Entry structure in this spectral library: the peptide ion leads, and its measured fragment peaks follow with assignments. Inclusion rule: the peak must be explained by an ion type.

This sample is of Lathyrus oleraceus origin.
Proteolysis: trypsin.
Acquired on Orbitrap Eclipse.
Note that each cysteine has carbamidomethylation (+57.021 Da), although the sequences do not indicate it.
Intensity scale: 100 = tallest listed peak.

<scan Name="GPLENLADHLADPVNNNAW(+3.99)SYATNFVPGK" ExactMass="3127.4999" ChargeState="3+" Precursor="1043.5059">
<mz_array>127.086 129.101 136.075 147.112 155.081 204.134 229.093 283.176 301.187 397.209 400.256 414.173 494.223 539.256 607.307 610.293 624.335 678.342 762.414 810.409 833.454 928.447 947.455 996.511 1060.535 1083.544 1131.578 1246.607 1273.622 1344.658 1442.727</mz_array>
<intensity_array>3.91 4.83 4.75 6.09 7.73 14.98 4.26 4.29 100.00 3.89 8.21 5.36 3.98 3.89 3.91 4.36 4.32 4.61 4.60 5.21 6.64 5.74 6.56 8.63 7.39 15.66 12.73 32.81 8.03 5.52 8.26</intensity_array>
<assignment>"a2" "y1-H2O" "imm Y" "y1" "b2" "y2" "int(NN)" "y3-H2O" "y3" "b4" "y4" "int(NNNA)" "b5-NH3" "int(PVNNN)" "b6-NH3" "int(PVNNNA)" "b6" "b7-NH3" "y7" "b8" "y8" "b18^2" "b9" "y9" "b10" "y10" "b11" "b12" "y11" "y12" "b14"</assignment>
</scan>
Assignment confidence: 90%